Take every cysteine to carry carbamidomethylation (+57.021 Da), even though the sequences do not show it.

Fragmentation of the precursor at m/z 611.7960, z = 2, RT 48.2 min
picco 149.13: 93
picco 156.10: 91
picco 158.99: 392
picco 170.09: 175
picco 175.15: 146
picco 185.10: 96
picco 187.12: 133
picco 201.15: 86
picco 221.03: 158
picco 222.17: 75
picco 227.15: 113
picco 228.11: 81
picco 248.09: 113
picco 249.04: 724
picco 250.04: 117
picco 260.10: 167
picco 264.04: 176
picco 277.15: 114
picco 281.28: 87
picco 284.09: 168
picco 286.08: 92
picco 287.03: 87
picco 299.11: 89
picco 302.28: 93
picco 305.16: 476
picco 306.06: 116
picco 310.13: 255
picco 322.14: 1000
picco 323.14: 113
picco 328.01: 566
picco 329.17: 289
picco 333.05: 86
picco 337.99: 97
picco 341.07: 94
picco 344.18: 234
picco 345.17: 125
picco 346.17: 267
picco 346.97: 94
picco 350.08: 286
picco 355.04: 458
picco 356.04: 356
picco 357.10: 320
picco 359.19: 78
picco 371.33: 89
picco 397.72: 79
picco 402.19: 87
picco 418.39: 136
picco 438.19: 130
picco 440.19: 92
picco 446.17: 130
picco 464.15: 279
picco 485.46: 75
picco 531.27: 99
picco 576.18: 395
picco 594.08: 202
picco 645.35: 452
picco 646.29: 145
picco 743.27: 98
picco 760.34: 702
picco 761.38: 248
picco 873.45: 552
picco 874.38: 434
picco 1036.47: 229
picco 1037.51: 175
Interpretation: unknown

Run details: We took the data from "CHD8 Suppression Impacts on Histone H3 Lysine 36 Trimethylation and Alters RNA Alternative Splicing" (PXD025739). Sample species: Homo sapiens. The sample: strain: iPSC-derived neural progenitor line GM8330-8; material: nuclear fraction; treatment: CHD8 immunoprecipitation (antibody NB100-60418, C-terminal); extract: co-immunoprecipitate, in-gel trypsin digest. Peptides were produced with trypsin as the protease. Instrument and fragmentation method: Orbitrap Fusion, HCD. Fragments were measured at unit resolution, so match them within 0.5 m/z.